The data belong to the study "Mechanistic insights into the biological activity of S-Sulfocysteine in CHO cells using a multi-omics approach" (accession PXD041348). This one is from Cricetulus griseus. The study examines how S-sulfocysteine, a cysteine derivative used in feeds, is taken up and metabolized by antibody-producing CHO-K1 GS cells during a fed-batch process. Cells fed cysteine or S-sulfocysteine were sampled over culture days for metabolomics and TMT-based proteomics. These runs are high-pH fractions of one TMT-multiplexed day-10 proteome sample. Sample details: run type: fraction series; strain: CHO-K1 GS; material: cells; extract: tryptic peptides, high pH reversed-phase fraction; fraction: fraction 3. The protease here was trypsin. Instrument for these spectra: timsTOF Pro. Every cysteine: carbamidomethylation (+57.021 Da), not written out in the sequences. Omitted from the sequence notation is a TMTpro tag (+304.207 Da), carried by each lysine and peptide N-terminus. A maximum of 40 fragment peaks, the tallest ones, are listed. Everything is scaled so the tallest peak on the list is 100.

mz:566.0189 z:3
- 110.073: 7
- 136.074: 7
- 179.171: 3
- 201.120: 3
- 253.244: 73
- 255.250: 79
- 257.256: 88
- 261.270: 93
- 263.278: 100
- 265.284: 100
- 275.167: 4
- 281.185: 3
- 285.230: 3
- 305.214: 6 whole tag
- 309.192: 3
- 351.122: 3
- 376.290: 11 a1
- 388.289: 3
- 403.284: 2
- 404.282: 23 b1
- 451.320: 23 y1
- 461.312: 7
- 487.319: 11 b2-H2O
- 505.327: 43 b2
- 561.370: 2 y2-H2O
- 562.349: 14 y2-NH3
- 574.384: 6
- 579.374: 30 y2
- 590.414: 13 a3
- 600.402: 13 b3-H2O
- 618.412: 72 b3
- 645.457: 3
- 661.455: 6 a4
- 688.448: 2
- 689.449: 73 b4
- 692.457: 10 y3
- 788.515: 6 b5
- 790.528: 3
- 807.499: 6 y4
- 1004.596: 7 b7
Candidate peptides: {"VTLAVTDIQK": "99%"}
Modified residues: only the fixed ones
Chemical formula: C64[13C]14H136N14[15N]4O22
Protein match: Glyoxalase domain-containing protein 4 (Glod4, G3HTG9)
Protein positions: 141-150
Organism: Cricetulus griseus
Order taken from the database: none